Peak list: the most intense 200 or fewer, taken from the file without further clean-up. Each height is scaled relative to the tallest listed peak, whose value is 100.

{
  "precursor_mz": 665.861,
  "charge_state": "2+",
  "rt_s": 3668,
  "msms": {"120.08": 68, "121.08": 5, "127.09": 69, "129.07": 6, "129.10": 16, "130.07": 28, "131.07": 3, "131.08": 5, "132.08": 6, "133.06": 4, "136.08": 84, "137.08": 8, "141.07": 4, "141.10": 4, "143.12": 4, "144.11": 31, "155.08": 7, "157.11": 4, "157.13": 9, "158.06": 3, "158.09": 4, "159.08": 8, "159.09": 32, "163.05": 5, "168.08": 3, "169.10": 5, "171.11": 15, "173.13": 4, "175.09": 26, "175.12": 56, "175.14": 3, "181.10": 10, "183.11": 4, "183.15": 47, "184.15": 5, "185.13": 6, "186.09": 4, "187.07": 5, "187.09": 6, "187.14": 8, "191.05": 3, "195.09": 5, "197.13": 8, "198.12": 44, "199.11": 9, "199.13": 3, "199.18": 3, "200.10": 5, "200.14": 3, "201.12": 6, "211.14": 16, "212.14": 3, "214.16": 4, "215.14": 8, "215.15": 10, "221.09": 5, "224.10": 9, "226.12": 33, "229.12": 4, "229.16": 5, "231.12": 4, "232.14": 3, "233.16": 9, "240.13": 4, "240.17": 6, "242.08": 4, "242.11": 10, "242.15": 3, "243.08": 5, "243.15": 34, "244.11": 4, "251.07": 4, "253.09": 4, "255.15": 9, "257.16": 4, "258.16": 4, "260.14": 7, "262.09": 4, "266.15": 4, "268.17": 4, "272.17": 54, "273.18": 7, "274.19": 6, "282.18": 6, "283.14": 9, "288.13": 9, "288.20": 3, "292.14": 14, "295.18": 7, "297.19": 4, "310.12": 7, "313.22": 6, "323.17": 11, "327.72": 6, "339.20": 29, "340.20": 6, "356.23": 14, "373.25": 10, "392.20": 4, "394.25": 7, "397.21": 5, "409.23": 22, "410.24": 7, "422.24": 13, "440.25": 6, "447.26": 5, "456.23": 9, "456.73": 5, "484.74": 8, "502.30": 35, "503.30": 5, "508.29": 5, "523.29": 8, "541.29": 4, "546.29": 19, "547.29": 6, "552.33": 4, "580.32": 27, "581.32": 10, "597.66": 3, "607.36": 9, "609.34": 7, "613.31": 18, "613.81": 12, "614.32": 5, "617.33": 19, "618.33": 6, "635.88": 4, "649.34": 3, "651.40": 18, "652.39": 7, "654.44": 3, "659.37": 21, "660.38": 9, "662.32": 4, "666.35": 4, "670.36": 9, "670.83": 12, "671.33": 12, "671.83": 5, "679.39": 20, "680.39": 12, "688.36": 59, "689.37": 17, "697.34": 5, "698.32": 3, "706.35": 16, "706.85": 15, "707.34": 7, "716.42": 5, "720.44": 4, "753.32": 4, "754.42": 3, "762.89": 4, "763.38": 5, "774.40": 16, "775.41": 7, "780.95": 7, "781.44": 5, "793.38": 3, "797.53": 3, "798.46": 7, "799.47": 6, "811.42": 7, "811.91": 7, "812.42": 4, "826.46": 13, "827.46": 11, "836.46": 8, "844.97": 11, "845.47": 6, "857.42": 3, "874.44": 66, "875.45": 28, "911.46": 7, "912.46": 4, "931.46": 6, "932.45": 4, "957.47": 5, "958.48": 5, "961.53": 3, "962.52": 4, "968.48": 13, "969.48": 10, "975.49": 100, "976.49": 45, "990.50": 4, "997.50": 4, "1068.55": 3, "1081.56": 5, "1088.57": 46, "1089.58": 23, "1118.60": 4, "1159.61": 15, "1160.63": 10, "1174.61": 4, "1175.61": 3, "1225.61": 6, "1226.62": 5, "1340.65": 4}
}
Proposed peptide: K[+43.0058]AITWADEVVR
P(correct): 0.70
Alternative assignments: [+43.0058]-KAITWADEVVR (confidence 0.20)
The fragments leave the site open.
Taxon: Salpingoeca rosetta
Assigned peaks (top candidate): y_1 175.12, y_2 274.19, y_3 373.25, y_4 502.30, y_5 617.33, y_6 688.36, y_7 874.44, y_8 975.49, y_9 1088.57, y_10 1159.61, b_2 243.15, b_3 356.23, y_1-H2O 157.11, y_1-NH3 158.09, y_2-NH3 257.16, y_6-H2O 670.36, y_7-NH3 857.42, y_8-H2O 957.47, b_2-NH3 226.12, b_3-NH3 339.20, b_4-NH3 440.25, a_1 144.11, a_2 215.15, imm. W 159.09, y_4+i 503.30, y_5+i 618.33, y_6+i 689.37, y_7+i 875.45, y_8-H2O+i 958.48, y_8+i 976.49, y_9+i 1089.58

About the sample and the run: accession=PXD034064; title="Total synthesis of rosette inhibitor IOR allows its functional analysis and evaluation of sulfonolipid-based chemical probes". Proteins were proteolysed with trypsin.